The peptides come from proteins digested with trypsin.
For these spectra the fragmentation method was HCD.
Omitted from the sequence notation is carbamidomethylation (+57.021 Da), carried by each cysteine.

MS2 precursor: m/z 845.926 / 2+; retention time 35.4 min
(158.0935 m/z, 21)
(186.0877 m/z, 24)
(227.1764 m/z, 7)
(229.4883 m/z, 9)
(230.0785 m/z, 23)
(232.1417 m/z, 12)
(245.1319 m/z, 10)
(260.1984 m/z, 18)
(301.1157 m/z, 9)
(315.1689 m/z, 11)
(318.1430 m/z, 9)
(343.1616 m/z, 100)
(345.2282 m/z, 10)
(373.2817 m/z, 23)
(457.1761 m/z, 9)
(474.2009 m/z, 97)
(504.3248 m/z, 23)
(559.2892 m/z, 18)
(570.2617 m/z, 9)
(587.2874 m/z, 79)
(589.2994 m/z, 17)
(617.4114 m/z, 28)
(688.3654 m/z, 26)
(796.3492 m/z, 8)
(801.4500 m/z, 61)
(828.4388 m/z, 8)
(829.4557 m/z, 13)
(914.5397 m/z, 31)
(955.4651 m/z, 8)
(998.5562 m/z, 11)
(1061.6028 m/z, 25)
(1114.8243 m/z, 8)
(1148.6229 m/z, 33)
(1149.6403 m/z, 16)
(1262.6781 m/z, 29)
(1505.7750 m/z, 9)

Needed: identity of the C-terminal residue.
R, that is, arginine.

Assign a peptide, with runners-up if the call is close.
1) NADQNSFIIVDELGR 99%

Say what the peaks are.
y7+ = 801.4500 | y10+ = 1148.6229 | y8+ = 914.5397 | y11+ = 1262.6781 | y6+ = 688.3654 | y9+ = 1061.6028 | b2+ = 186.0877 | a2+ = 158.0935 | y5+ = 589.2994 | y2+ = 232.1417 | y3+ = 345.2282 | y13+ = 1505.7750 | b3+ = 301.1157

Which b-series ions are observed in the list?
b2 and b3.